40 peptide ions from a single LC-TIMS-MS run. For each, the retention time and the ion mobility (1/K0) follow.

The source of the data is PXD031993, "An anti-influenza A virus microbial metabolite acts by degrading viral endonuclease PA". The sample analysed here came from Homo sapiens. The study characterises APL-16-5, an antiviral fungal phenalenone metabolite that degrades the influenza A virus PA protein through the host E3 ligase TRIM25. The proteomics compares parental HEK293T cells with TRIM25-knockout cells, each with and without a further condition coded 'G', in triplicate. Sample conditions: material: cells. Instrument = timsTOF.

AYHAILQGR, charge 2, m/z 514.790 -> 1/K0 0.870, RT 13.9 min
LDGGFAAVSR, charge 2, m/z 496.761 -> 1/K0 0.846, RT 27.1 min
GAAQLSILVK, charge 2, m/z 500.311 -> 1/K0 0.838, RT 44.6 min
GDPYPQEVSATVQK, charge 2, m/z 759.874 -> 1/K0 1.023, RT 27.0 min
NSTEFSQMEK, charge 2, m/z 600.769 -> 1/K0 0.905, RT 17.2 min
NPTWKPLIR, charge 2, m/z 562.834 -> 1/K0 0.915, RT 31.6 min
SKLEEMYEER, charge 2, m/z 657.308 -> 1/K0 0.970, RT 19.9 min
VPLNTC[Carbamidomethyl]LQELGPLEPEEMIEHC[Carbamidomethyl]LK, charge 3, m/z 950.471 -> 1/K0 1.043, RT 79.0 min
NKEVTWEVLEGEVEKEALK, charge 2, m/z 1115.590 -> 1/K0 1.298, RT 63.0 min
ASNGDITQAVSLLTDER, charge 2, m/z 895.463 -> 1/K0 1.163, RT 68.7 min
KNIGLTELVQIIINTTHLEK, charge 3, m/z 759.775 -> 1/K0 1.012, RT 88.9 min
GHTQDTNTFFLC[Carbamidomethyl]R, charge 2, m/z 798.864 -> 1/K0 1.044, RT 35.7 min
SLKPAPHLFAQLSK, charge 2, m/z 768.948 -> 1/K0 1.089, RT 33.7 min
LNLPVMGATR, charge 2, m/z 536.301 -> 1/K0 0.852, RT 47.6 min
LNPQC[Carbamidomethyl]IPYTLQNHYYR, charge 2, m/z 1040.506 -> 1/K0 1.214, RT 46.9 min
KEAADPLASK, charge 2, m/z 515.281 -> 1/K0 0.845, RT 8.7 min
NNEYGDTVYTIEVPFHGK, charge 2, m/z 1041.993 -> 1/K0 1.212, RT 53.7 min
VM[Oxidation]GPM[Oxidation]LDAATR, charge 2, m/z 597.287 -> 1/K0 0.920, RT 27.1 min
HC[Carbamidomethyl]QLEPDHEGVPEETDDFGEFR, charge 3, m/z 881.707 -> 1/K0 0.972, RT 39.8 min
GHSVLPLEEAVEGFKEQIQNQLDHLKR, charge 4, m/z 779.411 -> 1/K0 1.004, RT 83.2 min
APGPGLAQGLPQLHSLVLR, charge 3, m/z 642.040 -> 1/K0 0.925, RT 65.2 min
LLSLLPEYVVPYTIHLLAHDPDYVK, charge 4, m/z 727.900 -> 1/K0 0.945, RT 88.9 min
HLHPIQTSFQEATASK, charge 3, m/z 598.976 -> 1/K0 0.825, RT 22.0 min
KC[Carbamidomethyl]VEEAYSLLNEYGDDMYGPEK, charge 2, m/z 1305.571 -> 1/K0 1.338, RT 58.5 min
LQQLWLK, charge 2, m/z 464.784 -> 1/K0 0.831, RT 44.0 min
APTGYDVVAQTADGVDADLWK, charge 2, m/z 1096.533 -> 1/K0 1.240, RT 71.1 min
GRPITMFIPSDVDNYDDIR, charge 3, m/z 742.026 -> 1/K0 0.937, RT 62.7 min
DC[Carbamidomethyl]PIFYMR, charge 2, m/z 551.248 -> 1/K0 0.885, RT 49.9 min
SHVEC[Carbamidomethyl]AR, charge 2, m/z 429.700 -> 1/K0 0.790, RT 0.9 min
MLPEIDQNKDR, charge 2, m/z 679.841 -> 1/K0 1.011, RT 20.6 min
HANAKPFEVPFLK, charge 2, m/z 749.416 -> 1/K0 1.091, RT 46.2 min
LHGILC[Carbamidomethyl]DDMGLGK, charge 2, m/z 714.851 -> 1/K0 1.024, RT 42.6 min
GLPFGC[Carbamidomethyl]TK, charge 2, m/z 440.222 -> 1/K0 0.797, RT 29.4 min
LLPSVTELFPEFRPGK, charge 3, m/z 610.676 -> 1/K0 0.807, RT 79.1 min
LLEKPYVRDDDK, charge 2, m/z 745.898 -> 1/K0 1.028, RT 12.9 min
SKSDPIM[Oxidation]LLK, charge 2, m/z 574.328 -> 1/K0 0.939, RT 31.0 min
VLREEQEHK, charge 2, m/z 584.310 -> 1/K0 0.923, RT 6.3 min
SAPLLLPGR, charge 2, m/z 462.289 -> 1/K0 0.804, RT 40.4 min
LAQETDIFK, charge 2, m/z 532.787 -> 1/K0 0.870, RT 34.2 min
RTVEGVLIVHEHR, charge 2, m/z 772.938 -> 1/K0 1.058, RT 15.6 min